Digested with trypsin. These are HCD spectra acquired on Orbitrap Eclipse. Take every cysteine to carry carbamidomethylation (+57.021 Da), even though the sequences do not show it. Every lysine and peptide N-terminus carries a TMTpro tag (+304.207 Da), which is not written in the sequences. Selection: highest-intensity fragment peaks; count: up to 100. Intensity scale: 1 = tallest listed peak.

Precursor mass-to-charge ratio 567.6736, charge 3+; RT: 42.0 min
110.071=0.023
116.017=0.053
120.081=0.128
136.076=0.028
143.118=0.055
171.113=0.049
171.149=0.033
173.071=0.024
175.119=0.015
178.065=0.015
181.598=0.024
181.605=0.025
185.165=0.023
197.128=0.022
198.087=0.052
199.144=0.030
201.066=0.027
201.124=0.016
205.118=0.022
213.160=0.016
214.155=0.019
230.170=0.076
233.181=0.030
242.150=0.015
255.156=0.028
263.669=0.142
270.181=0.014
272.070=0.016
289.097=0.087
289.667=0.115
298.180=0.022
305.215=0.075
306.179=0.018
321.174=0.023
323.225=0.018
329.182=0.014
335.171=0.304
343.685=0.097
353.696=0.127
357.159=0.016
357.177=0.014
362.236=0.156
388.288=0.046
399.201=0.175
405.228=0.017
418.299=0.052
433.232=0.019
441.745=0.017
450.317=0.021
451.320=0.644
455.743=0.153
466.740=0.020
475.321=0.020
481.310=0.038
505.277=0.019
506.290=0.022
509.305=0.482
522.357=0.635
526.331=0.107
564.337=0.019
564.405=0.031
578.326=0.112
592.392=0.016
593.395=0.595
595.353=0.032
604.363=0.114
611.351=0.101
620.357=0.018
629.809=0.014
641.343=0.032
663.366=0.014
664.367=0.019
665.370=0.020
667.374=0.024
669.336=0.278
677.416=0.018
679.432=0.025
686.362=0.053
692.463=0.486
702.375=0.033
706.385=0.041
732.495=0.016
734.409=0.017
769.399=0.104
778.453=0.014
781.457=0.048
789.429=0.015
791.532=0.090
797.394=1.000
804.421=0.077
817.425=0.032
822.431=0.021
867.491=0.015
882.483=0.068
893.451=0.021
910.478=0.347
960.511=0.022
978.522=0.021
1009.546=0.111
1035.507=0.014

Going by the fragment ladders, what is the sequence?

Precursor at m/z 567.6736 and 3+, hence neutral mass 1699.999 Da.

The y-ion series, read from the C-terminus, with a start of 19.018 (water plus a proton):
y1 451.320: +432.302 = K(+304.21)
y2 522.357: +71.037 = A
y3 593.395: +71.038 = A
y4 692.463: +99.068 = V
y5 791.532: +99.069 = V
What is left from the last y ion to MH+: 909.47 = unidentified residues

b ions: N-terminus first, starting mass one proton (1.007):
b1 362.236: +361.229 = G with the terminal +304.21
b2 509.305: +147.069 = F
b3 669.336: +160.031 = C(+57.02)
b4 797.394: +128.058 = Q
b5 910.478: +113.084 = L/I
b6 1009.546: +99.068 = V

Match = GFCQLVVAAK, mass (calc.) = 1699.994 Da. Caveat: nothing in these steps tells L from I.

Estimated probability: 99%
Fragment annotation: 120.081 [imm. F] | 143.118 [internal VA-CO] | 171.113 [internal VA] | 171.149 [internal VV-CO] | 185.165 [internal LV-CO] | 199.144 [internal VV] | 213.160 [internal LV] | 214.155 [internal QL-CO] | 242.150 [internal QL] | 270.181 [internal VVA] | 289.097 [internal CQ] | 305.215 [tag ion] | 362.236 [b1] | 451.320 [y1] | 481.310 [a2] | 509.305 [b2] | 522.357 [y2] | 593.395 [y3] | 641.343 [a3] | 669.336 [b3] | 692.463 [y4] | 769.399 [a4] | 791.532 [y5] | 797.394 [b4] | 882.483 [a5] | 893.451 [b5-NH3] | 910.478 [b5] | 1009.546 [b6]